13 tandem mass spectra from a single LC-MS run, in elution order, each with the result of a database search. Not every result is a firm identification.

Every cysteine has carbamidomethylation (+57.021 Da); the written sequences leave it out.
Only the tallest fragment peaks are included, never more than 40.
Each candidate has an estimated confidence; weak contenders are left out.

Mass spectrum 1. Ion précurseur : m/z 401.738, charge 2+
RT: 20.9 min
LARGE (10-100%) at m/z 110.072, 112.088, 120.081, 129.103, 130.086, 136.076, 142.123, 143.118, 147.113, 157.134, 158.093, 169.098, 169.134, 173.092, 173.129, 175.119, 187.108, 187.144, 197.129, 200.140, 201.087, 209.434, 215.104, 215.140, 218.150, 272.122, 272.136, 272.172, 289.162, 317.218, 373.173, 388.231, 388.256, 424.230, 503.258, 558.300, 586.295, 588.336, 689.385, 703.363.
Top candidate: LTAEAVAK
Reliability: 0.95
Peak identities: 129.103: y1-H2O+, 588.336: y6+, 218.150: y2+, 187.144: a2+, 147.113: y1+, 689.385: y7+, 130.086: y1-NH3+, 197.129: b2-H2O+, 215.140: b2+, 373.173: TAEA internal, 317.218: y3+, 388.256: y4+, 200.140: y2-H2O+

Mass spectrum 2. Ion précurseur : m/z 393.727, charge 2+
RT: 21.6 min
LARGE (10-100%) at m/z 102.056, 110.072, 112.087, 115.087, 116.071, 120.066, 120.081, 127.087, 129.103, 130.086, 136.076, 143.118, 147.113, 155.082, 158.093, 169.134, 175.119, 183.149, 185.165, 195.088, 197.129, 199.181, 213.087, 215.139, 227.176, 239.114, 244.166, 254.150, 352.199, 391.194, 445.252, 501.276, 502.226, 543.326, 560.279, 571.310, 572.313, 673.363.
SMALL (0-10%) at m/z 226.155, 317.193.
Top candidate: LLDQAAR
Reliability: 0.85
Peak identities: 175.119: y1+, 560.279: y5+, 199.181: a2+, 445.252: y4+, 673.363: y6+, 158.093: y1-NH3+, 112.087: imm. R-NH3, 227.176: b2+, 317.193: y3+

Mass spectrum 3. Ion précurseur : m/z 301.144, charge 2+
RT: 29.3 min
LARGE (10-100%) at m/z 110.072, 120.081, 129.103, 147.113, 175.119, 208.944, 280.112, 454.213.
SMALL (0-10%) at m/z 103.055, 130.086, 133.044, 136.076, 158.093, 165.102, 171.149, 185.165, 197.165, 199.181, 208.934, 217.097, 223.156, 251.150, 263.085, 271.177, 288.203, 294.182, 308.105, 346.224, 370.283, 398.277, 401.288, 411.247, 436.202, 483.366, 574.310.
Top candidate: no confident match

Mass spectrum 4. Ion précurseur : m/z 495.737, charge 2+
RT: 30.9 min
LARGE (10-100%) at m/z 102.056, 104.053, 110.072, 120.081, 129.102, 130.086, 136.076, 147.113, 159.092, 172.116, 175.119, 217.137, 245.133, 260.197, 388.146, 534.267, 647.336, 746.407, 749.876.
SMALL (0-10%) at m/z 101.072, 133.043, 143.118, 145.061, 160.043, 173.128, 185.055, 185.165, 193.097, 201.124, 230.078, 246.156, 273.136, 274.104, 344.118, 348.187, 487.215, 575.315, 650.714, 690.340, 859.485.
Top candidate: unidentified

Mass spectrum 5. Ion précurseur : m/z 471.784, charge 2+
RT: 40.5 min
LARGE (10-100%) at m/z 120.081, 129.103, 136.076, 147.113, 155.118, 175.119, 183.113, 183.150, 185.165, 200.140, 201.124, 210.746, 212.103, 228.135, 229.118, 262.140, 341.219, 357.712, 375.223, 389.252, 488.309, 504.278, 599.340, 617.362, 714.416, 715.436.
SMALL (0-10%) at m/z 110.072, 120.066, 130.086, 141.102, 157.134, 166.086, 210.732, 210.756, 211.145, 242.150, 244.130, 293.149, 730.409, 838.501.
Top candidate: NIVQLIDK
Reliability: 0.95
Peak identities: 200.140: a2+, 228.135: b2+, 715.436: y6+, 341.219: IVQ internal, 375.223: y3+, 262.140: y2+, 129.103: y1-H2O+, 147.113: y1+, 599.340: y5-NH3+, 488.309: y4+, 130.086: y1-NH3+, 244.130: y2-H2O+

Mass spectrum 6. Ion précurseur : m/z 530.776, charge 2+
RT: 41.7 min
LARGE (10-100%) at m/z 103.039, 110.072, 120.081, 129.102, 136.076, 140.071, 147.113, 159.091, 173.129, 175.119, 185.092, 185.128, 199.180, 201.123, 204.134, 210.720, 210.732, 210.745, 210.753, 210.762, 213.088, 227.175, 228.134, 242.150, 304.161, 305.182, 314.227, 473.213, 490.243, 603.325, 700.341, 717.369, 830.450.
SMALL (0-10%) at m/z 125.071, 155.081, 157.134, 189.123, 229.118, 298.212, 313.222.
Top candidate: ETINLWER
Reliability: 0.98
Peak identities: 175.119: y1+, 717.369: y5+, 490.243: y3+, 830.450: y6+, 603.325: y4+, 159.091: imm. W, 304.161: y2+, 700.341: y5-NH3+, 213.088: b2-H2O+, 473.213: y3-NH3+

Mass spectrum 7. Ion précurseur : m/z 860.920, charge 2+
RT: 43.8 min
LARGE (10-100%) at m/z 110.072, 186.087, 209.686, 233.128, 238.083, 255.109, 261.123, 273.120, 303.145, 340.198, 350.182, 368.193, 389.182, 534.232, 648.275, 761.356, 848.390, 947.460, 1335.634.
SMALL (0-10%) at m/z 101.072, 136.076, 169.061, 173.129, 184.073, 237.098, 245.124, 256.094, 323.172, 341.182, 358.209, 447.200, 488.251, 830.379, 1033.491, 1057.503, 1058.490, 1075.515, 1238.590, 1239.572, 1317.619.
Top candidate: no confident match

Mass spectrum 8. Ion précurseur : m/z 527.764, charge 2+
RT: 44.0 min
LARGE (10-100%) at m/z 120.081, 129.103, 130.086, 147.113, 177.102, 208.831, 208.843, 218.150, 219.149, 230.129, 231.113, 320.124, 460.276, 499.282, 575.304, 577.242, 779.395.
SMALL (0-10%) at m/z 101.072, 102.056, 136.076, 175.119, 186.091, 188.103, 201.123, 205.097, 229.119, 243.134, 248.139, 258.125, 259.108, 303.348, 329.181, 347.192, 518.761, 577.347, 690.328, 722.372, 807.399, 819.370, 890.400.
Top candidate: QFGFDLEAK
Reliability: 0.99
Peak identities: 120.081: imm. F, 218.150: y2+, 575.304: y5+, 147.113: y1+, 129.103: y1-H2O+, 177.102: FG-CO internal, 577.242: b5-H2O+, 460.276: y4+, 130.086: y1-NH3+, 320.124: GFD internal, 779.395: y7+, 248.139: a2+, 329.181: y3-H2O+, 259.108: b2-NH3+, 201.123: y2-NH3+, 819.370: b7-H2O+, 205.097: FG internal, 258.125: b2-H2O+, 347.192: y3+, 690.328: b6-H2O+, 229.119: DL internal, 518.761: precursor-H2O++, 722.372: y6+, 243.134: LE internal, 102.056: imm. E, 890.400: b8-H2O+, 101.072: a1+

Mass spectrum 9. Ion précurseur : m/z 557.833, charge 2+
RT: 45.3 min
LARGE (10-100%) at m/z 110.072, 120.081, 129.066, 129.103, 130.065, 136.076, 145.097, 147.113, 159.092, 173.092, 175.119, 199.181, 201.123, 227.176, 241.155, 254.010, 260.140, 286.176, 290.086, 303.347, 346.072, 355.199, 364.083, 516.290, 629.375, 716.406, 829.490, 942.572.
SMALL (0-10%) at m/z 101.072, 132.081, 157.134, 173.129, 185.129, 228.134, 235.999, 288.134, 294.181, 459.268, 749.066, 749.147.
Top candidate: TALLAYLPPR
Reliability: 0.40
Peak identities: 716.406: y6+, 173.092: b2+, 829.490: y7+, 145.097: a2+, 286.176: b3+, 199.181: LL-CO internal, 175.119: y1+, 136.076: imm. Y, 942.572: y8+, 227.176: LL internal, 185.129: AL internal, 157.134: AL-CO internal

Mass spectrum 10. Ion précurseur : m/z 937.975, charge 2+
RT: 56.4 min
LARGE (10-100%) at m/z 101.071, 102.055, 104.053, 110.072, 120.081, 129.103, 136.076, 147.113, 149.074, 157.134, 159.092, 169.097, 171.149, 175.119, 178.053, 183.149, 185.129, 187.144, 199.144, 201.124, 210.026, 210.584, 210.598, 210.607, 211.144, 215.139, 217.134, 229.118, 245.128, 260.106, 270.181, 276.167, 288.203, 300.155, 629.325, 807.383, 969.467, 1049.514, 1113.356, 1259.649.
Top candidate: VVALFDFNPQDPDELR
Reliability: 0.70
Peak identities: 629.325: y5+, 120.081: imm. F, 270.181: b3+, 969.467: y8+, 175.119: y1+, 199.144: b2+, 101.071: imm. Q, 171.149: a2+, 288.203: y2+, 102.055: imm. E

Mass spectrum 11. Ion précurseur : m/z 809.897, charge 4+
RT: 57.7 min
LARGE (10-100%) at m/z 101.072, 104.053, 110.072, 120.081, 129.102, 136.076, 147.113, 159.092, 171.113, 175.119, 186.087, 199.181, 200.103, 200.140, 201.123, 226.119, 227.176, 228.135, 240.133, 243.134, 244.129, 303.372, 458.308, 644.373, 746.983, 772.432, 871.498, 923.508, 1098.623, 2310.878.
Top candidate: none found

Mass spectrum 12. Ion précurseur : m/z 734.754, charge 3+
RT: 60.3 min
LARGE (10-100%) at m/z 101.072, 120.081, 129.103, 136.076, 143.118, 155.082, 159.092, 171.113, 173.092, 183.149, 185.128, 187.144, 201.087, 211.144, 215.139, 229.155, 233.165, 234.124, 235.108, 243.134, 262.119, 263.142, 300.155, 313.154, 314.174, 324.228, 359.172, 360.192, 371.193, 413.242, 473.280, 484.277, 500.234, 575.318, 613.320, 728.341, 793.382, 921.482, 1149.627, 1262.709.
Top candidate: unknown

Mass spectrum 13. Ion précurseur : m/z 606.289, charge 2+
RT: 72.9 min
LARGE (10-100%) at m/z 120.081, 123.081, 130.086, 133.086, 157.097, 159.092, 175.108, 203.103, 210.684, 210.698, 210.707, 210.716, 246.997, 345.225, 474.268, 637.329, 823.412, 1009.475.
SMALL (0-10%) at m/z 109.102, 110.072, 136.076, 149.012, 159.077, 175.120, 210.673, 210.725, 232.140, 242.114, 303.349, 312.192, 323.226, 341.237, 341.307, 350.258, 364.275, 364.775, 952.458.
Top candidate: unidentified

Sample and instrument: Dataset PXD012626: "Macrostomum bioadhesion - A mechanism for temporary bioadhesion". Derived from Macrostomum lignano. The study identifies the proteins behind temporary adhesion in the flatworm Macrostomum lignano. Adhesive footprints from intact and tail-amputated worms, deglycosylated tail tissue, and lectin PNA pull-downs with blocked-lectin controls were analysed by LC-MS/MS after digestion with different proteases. Sample conditions: strain: DV1; material: tail tissue; extract: deglycosylated. Digestion was done with trypsin. Acquired on Q Exactive with HCD.